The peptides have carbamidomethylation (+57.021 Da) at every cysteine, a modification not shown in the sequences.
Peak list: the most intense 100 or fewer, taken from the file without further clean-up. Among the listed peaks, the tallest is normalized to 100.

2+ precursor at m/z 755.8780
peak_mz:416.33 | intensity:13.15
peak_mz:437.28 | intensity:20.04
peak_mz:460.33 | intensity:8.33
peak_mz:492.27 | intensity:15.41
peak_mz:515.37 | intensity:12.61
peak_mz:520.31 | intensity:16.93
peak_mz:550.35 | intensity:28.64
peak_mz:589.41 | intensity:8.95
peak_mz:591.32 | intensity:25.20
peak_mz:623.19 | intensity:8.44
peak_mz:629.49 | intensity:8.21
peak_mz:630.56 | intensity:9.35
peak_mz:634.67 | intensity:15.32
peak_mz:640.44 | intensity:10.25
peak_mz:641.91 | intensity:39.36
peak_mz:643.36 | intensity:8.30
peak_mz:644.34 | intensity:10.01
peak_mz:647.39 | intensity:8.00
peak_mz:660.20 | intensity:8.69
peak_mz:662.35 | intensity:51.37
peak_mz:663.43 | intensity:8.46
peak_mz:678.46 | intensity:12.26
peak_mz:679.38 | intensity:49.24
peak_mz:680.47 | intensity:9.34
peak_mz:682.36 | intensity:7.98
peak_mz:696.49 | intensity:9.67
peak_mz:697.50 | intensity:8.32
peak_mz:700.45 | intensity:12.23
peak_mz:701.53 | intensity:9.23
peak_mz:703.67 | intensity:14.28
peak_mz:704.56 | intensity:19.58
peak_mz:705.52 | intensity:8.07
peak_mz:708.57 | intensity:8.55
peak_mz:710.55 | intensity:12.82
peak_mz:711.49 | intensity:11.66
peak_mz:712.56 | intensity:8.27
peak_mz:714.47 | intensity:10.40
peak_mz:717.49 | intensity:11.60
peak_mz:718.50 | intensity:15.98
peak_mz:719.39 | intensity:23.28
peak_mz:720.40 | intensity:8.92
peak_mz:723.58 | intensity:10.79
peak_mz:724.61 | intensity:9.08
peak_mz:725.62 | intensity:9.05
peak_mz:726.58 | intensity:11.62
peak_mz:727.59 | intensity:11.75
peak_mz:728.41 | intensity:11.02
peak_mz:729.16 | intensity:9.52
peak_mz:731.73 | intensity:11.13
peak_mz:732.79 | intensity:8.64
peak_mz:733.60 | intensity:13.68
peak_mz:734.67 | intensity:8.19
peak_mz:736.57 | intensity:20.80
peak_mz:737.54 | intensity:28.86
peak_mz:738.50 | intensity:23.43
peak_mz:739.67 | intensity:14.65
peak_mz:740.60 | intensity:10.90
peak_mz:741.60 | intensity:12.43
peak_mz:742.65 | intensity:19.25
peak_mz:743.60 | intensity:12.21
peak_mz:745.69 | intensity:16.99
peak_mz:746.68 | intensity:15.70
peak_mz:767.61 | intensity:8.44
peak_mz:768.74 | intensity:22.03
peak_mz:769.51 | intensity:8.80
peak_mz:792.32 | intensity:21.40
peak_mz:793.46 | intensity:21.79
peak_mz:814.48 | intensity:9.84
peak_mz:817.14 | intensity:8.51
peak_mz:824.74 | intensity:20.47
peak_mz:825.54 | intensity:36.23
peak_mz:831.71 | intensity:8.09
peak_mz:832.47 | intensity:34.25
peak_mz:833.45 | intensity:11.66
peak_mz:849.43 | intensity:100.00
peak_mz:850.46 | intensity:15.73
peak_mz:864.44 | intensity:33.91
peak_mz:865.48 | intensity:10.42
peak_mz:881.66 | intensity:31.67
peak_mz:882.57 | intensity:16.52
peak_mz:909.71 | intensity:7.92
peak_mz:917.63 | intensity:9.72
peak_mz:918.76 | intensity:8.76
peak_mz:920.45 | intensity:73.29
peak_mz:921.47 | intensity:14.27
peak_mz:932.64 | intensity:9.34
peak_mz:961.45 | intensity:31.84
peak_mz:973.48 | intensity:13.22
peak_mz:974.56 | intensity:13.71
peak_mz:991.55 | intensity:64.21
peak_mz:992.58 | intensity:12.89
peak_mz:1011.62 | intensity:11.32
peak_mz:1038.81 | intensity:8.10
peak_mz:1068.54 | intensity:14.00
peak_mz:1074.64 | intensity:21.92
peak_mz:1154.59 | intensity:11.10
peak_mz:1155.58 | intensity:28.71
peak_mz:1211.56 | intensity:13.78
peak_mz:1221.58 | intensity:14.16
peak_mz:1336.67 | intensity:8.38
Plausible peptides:
* DIAGYAAGLELFDR (99%)
Molecular formula: C68H103N17O22
Mass error: -3.2 ppm
Interpreted peaks:
* 849.43 = y7
* 920.45 = y8
* 991.55 = y9
* 662.35 = b7
* 679.38 = y5
* 641.91 = y12(2+)
* 832.47 = b9
* 961.45 = b10
* 550.35 = y4
* 591.32 = b6
* 719.39 = b8
* 1074.64 = b11
* 437.28 = y3
* 520.31 = b5
* 850.46 = y7 M+1
* 492.27 = a5
* 921.47 = y8 M+1
* 1221.58 = b12
* 1211.56 = y11
* 974.56 = y9-17
* 992.58 = y9 M+1
* 833.45 = b9 M+1
* 1154.59 = y10
* 644.34 = b7-18
* 814.48 = b9-18
* 680.47 = y5 M+1
* 720.40 = b8 M+1
* 663.43 = b7 M+1
* 1336.67 = b13

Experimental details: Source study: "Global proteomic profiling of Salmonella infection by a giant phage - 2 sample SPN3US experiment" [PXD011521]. Cleavage enzyme: trypsin. The mass spectrometer was LTQ Orbitrap Velos. Fragment masses are of low resolution, good to about 0.5 m/z.